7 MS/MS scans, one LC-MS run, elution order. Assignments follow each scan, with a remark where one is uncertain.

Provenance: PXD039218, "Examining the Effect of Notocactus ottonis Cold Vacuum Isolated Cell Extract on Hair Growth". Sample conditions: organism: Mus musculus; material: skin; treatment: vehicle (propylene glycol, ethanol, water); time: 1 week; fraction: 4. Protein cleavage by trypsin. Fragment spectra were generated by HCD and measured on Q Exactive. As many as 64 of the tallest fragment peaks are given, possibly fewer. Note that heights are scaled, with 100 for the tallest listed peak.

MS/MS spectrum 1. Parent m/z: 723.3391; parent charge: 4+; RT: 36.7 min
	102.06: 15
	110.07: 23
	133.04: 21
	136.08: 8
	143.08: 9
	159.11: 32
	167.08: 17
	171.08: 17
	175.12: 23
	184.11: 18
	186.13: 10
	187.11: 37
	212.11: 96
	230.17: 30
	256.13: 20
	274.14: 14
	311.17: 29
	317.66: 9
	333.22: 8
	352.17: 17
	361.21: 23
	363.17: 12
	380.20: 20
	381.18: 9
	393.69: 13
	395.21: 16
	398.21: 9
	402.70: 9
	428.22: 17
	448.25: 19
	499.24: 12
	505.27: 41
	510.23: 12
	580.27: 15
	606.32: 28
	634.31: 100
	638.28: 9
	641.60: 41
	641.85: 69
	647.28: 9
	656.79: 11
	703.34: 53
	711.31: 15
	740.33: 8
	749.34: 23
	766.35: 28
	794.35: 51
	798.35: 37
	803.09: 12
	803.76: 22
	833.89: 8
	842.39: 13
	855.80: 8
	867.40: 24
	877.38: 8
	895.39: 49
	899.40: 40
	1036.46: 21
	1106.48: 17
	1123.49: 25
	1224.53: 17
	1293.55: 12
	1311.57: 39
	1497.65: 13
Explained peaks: [(175.12, "y1"), (580.27, "y6"), (711.31, "y7"), (798.35, "y8"), (899.40, "y9"), (1036.46, "y10"), (1123.49, "y11"), (1224.53, "y12"), (1311.57, "y13"), (749.34, "y15(2+)"), (842.39, "y17(2+)"), (361.21, "b1"), (448.25, "b2"), (505.27, "b3"), (634.31, "b4"), (794.35, "b5"), (895.39, "b6"), (1106.48, "b8"), (1293.55, "y13-H2O"), (647.28, "y13-H2O(2+)"), (740.33, "y15-H2O(2+)"), (877.38, "b6-H2O"), (333.22, "a1"), (606.32, "a4"), (766.35, "a5"), (867.40, "a6"), (159.11, "int. VS-CO"), (184.11, "int. PN-CO"), (187.11, "int. VS"), (212.11, "int. PN"), (256.13, "int. SVS-H2O"), (274.14, "int. SVS"), (311.17, "int. PNV"), (398.21, "int. PNVS"), (102.06, "E immonium"), (110.07, "H immonium"), (133.04, "C(cam) immonium"), (230.17, "tag ion")]
ID: [TMT6plex]-MSGEC[Carbamidomethyl]TPNVSVSVSTSHTSMSGSSSR selected as M+2 (prob. 99%)
Monoisotopic mass: 2887.2949 Da | Backbone bonds with an ion: 18 of 25 | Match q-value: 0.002 | Order not shown by the fragments: P7-N8, S10-V11, S12-V13, S21-S25

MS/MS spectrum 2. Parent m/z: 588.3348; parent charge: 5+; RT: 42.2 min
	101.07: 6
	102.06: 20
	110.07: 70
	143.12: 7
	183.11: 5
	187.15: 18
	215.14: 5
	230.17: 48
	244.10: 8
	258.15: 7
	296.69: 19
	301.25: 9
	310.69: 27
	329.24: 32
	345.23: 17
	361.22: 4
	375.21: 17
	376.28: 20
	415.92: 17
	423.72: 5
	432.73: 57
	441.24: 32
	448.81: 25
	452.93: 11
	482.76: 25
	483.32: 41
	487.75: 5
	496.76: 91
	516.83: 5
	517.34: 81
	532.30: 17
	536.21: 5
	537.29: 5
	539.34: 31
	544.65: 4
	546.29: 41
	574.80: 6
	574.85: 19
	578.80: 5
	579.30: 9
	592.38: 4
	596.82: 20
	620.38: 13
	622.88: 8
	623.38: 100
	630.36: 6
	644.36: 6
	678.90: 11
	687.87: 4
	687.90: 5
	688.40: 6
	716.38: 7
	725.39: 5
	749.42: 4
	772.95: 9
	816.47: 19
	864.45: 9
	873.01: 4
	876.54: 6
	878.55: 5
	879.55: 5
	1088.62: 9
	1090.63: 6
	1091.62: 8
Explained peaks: [(376.28, "y1"), (539.34, "y2"), (448.81, "y3(2+)"), (517.34, "y4(2+)"), (345.23, "y4(3+)"), (574.85, "y5(2+)"), (623.38, "y6(2+)"), (415.92, "y6(3+)"), (687.90, "y7(2+)"), (772.95, "y9(2+)"), (816.47, "y10(2+)"), (544.65, "y10(3+)"), (873.01, "y11(2+)"), (329.24, "b1"), (483.32, "b3"), (620.38, "b4"), (310.69, "b4(2+)"), (749.42, "b5"), (375.21, "b5(2+)"), (864.45, "b6"), (432.73, "b6(2+)"), (496.76, "b7(2+)"), (546.29, "b8(2+)"), (596.82, "b9(2+)"), (725.39, "b12(2+)"), (678.90, "y7-H2O(2+)"), (423.72, "b6-H2O(2+)"), (487.75, "b7-H2O(2+)"), (537.29, "b8-H2O(2+)"), (644.36, "b10-H2O(2+)"), (687.87, "b11-H2O(2+)"), (716.38, "b12-H2O(2+)"), (301.25, "a1"), (592.38, "a4"), (187.15, "int. TI-CO"), (215.14, "int. TI"), (244.10, "int. DQ"), (258.15, "int. ISG"), (536.21, "int. PGHED"), (101.07, "Q immonium"), (102.06, "E immonium"), (110.07, "H immonium"), (230.17, "tag ion"), (688.40, "y7(2+) isotope")]
ID: [TMT6plex]-VPGHEDQVTISGLEPDHK[TMT6plex]YK[TMT6plex] selected as M+1 (prob. 99%)
Monoisotopic mass: 2935.6012 Da | Backbone bonds with an ion: 18 of 19 | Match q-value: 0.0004 | Order not shown by the fragments: P2-G3

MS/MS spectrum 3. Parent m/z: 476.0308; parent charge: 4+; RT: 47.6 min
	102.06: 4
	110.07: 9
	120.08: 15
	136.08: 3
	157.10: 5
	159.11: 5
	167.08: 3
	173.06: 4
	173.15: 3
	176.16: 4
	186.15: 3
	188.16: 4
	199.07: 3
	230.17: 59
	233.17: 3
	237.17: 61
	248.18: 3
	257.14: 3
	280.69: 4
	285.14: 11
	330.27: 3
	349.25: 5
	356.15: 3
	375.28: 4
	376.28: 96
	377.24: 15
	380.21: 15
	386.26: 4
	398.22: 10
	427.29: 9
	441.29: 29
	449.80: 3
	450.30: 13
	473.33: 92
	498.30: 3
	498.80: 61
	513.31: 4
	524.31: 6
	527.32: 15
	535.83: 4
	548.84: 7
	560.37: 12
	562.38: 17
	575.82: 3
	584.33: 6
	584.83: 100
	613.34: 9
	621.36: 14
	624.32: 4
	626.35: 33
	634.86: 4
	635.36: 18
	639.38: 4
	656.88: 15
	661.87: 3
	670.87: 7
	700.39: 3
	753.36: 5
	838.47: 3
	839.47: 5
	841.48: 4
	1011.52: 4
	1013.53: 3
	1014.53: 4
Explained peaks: [(376.28, "y1"), (473.33, "y2"), (237.17, "y2(2+)"), (560.37, "y3"), (280.69, "y3(2+)"), (377.24, "b1"), (524.31, "b2"), (441.29, "b3(2+)"), (498.80, "b4(2+)"), (527.32, "b5(2+)"), (584.83, "b6(2+)"), (635.36, "b7(2+)"), (670.87, "b8(2+)"), (575.82, "b6-H2O(2+)"), (626.35, "b7-H2O(2+)"), (661.87, "b8-H2O(2+)"), (349.25, "a1"), (173.06, "int. N[Deamidated]G"), (120.08, "F immonium"), (230.17, "tag ion")]
ID: [TMT6plex]-FFK[TMT6plex]N[Deamidated]GDTASPK[TMT6plex] selected as M+1 (prob. 90%)
Monoisotopic mass: 1899.0710 Da | Backbone bonds with an ion: 10 of 10 | Order not shown by the fragments: none

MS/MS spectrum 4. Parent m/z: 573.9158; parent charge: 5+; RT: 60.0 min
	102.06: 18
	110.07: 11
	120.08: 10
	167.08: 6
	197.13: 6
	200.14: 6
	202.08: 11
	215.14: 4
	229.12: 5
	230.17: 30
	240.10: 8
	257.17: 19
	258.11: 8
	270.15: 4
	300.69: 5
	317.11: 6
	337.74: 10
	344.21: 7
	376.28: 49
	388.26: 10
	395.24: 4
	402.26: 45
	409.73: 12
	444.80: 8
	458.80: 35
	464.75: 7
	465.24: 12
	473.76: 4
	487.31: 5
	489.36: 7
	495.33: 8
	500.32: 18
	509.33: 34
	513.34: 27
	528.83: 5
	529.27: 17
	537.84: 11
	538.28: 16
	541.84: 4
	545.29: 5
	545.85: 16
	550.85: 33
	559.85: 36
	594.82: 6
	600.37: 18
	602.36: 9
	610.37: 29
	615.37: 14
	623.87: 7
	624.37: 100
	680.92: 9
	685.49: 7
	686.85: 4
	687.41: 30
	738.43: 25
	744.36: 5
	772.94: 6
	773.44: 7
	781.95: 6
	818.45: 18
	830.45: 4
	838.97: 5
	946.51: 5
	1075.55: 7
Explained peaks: [(376.28, "y1"), (513.34, "y2"), (257.17, "y2(2+)"), (600.37, "y3"), (300.69, "y3(2+)"), (687.41, "y4"), (344.21, "y4(2+)"), (818.45, "y5"), (409.73, "y5(2+)"), (946.51, "y6"), (473.76, "y6(2+)"), (1075.55, "y7"), (538.28, "y7(2+)"), (594.82, "y8(2+)"), (337.74, "b2(2+)"), (402.26, "b3(2+)"), (458.80, "b4(2+)"), (509.33, "b5(2+)"), (559.85, "b6(2+)"), (624.37, "b7(2+)"), (680.92, "b8(2+)"), (738.43, "b9(2+)"), (781.95, "b10(2+)"), (838.97, "b11(2+)"), (495.33, "y2-H2O"), (464.75, "y6-H2O(2+)"), (465.24, "y6-NH3(2+)"), (529.27, "y7-H2O(2+)"), (686.85, "y10-NH3(2+)"), (744.36, "y11-NH3(2+)"), (500.32, "b5-H2O(2+)"), (550.85, "b6-H2O(2+)"), (615.37, "b7-H2O(2+)"), (772.94, "b10-H2O(2+)"), (773.44, "b10-NH3(2+)"), (830.45, "b11-NH3(2+)"), (197.13, "int. LT-H2O"), (202.08, "int. SN"), (215.14, "int. LT"), (229.12, "int. ID"), (240.10, "int. EQ-H2O"), (258.11, "int. EQ"), (317.11, "int. DSN"), (102.06, "E immonium"), (110.07, "H immonium"), (230.17, "tag ion")]
ID: [TMT6plex]-SK[TMT6plex]ELTTEIDSNIEQMSSHK[TMT6plex] selected as M+1 (prob. 95%)
Monoisotopic mass: 2863.5206 Da | Backbone bonds with an ion: 17 of 18 | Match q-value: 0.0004 | Order not shown by the fragments: S1-K2

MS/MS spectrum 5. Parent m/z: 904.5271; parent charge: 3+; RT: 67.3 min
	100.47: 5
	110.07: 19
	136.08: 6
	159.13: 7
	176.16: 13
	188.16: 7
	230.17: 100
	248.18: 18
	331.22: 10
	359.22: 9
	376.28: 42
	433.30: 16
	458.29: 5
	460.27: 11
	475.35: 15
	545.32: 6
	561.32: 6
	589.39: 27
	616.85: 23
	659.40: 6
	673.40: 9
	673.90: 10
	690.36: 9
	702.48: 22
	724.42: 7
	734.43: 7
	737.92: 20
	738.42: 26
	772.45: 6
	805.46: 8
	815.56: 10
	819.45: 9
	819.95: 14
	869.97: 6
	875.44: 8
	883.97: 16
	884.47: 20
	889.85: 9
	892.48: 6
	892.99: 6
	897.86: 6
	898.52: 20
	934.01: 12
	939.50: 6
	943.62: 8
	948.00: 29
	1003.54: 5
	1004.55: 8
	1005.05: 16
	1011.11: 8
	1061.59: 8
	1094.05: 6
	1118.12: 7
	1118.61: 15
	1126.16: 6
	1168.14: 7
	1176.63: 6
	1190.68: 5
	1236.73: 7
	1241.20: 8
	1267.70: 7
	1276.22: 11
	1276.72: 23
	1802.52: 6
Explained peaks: [(376.28, "y1"), (475.35, "y2"), (589.39, "y3"), (702.48, "y4"), (815.56, "y5"), (943.62, "y6"), (331.22, "b1"), (460.27, "b2"), (561.32, "b3"), (690.36, "b4"), (875.44, "b6"), (616.85, "b7(2+)"), (673.40, "b8(2+)"), (737.92, "b9(2+)"), (819.45, "b10(2+)"), (883.97, "b11(2+)"), (948.00, "b12(2+)"), (1004.55, "b13(2+)"), (1118.12, "b15(2+)"), (897.86, "prec-H2O(3+)"), (136.08, "Y immonium"), (230.17, "tag ion"), (673.90, "b8(2+) isotope"), (738.42, "b9(2+) isotope"), (819.95, "b10(2+) isotope"), (884.47, "b11(2+) isotope"), (1005.05, "b13(2+) isotope"), (1118.61, "b15(2+) isotope")]
ID: [TMT6plex]-TETEGQK[TMT6plex]LEYEQLLNVK[TMT6plex] selected as M+2 (prob. 99%)
Monoisotopic mass: 2708.5205 Da | Backbone bonds with an ion: 15 of 16 | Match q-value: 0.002 | Order not shown by the fragments: G5-Q6

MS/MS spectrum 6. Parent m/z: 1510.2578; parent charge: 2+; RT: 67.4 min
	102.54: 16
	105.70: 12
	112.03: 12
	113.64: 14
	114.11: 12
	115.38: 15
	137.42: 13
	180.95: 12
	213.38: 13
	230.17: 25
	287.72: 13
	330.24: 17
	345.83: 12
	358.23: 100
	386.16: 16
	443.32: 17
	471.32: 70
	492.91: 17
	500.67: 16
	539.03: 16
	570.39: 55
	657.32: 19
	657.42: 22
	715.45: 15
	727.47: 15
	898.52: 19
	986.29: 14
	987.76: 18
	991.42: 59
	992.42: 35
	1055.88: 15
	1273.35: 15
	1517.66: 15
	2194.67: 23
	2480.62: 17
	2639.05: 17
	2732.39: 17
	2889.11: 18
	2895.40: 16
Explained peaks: [(657.32, "y5"), (991.42, "y8"), (358.23, "b1"), (471.32, "b2"), (570.39, "b3"), (657.42, "b4"), (898.52, "b7"), (330.24, "a1"), (443.32, "a2"), (386.16, "int. PC[Carbamidomethyl]Q"), (230.17, "tag ion")]
ID: [TMT6plex]-QIVSGPSVTGGSITVMAPDSC[Carbamidomethyl]SPC[Carbamidomethyl]QPR selected as M+2 (prob. 90%)
Monoisotopic mass: 3016.4619 Da | Backbone bonds with an ion: 7 of 26 | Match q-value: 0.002 | Order not shown by the fragments: G5-S7, V8-D19, S20-S22, P23-R27

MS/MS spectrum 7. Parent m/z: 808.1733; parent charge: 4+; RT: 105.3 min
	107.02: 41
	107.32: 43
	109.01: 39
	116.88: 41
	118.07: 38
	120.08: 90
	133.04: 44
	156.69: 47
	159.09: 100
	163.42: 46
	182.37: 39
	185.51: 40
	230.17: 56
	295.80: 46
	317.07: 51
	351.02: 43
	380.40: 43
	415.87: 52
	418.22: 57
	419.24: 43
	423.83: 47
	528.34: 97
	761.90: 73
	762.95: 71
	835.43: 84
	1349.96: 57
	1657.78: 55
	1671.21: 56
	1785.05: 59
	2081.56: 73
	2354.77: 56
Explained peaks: [(761.90, "y11(2+)"), (528.34, "b3"), (835.43, "b5"), (120.08, "F immonium"), (133.04, "C(cam) immonium"), (159.09, "W immonium")]
ID: [TMT6plex]-NALFC[Carbamidomethyl]LETAWASISQSQESHVYTK[TMT6plex] selected as M+1 (prob. 55%)